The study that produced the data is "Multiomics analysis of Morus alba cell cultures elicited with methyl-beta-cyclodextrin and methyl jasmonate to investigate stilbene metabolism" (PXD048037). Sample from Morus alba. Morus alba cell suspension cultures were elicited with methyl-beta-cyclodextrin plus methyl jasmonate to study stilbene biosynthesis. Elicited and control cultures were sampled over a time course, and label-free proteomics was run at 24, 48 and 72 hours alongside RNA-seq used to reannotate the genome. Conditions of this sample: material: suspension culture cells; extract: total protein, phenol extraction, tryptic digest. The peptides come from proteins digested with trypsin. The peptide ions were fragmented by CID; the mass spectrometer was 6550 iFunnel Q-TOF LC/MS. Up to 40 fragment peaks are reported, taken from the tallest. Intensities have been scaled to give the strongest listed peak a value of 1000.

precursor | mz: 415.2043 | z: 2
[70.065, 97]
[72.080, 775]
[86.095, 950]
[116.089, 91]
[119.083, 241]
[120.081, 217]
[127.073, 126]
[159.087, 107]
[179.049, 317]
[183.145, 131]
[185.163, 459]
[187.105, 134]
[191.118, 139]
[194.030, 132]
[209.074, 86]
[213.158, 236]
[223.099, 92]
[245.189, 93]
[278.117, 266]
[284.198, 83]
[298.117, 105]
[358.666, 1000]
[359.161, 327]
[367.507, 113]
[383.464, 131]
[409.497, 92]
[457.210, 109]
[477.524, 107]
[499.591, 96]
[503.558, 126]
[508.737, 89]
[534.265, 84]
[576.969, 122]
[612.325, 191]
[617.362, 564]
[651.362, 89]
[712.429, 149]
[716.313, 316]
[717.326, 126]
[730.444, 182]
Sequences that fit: {"LPGFHVC(cam)": "75%", "something unlisted": "25%"}
Ion assignments: 358.666 y6++, 86.095 L/I immonium, 72.080 V immonium, 179.049 y1, 716.313 y6, 278.117 y2, 120.081 F immonium, 70.065 P immonium, 651.362 b6